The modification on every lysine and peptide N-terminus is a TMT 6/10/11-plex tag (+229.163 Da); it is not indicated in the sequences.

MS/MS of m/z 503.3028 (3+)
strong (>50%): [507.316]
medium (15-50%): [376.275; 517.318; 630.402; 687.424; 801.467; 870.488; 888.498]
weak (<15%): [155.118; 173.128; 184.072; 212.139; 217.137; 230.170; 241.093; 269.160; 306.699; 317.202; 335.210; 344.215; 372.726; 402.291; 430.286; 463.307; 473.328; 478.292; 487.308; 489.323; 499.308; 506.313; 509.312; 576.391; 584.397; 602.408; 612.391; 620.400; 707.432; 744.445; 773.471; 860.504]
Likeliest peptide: SLSLGGGSIMK
Est. probability: 99%
Precursor error: +1.3 ppm
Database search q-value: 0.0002
Measured neutral mass: 1506.887 Da
Ions assigned:
507.32 y2
376.28 y1
517.32 b3
870.49 b8-H2O
888.50 b8
801.47 b7
630.40 b4
687.42 b5
230.17 whole tag
620.40 y3
499.31 b3-H2O
744.45 b6
430.29 b2
860.50 a8
317.20 b1
602.41 a4
612.39 b4-H2O
489.32 a3
707.43 y4
402.29 a2
773.47 a7

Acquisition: The analysed material came from Drosophila melanogaster. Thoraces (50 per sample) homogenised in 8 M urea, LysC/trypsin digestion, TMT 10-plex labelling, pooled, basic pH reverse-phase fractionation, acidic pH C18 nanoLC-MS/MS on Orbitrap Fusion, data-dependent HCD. Conditions of this sample: run type: fraction series; strain: w1118; material: thorax (skeletal muscle), male; mixed conditions: age 1 week and 8 weeks; fraction: 8. The peptides result from digestion with trypsin. For these measurements the instrument was Orbitrap Fusion and fragmentation was done by HCD.